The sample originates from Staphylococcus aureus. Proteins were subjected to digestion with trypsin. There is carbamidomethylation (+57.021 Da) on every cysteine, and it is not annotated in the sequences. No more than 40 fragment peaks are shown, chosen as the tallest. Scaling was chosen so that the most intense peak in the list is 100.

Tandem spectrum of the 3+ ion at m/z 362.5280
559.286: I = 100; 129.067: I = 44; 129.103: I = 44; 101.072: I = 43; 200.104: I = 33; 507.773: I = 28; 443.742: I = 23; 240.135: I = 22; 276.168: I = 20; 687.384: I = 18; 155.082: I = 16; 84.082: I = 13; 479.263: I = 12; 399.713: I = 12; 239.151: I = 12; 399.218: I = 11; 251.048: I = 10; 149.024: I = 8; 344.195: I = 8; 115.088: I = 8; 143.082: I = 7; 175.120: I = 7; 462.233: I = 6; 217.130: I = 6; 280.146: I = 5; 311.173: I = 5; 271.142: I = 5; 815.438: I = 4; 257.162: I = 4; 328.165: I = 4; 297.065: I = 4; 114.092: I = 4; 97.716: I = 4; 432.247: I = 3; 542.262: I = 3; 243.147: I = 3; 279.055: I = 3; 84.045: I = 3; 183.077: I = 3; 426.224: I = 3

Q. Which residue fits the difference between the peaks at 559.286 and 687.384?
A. The gap equals 128.098 and corresponds to lysine (K), which has a residue mass of 128.095.

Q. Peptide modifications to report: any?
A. No modifications to list.

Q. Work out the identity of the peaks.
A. y5 (559.29), b2 (129.07), a2 (101.07), b3 (200.10), y10++ (507.77), y8++ (443.74), y2 (276.17), y6 (687.38), int. PG (155.08), imm(K-NH3) (84.08), y9++ (479.26), y7-NH3++ (399.71), y7-H2O++ (399.22), y6++ (344.20), int. AA-CO (115.09), int. AA (143.08), y1 (175.12), y4 (462.23), y5++ (280.15), b4 (271.14), y7 (815.44), int. QK (257.16), int. GAAQ (328.17), y5-NH3 (542.26), a4 (243.15), imm(E-H2O) (84.05)

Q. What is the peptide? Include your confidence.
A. AGAAQKPGETR [0.99]

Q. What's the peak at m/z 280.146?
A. m/z 280.146 is identified as y5++, representing the last 5 residues (PGETR), charge 2+.

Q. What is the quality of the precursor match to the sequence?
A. The m/z calculates to 362.5281, so the error is -0.3 ppm.

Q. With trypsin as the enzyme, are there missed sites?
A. No site was missed.

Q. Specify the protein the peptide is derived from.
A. L-lactate dehydrogenase 1 (ldh1, P65255), residues 82 to 92.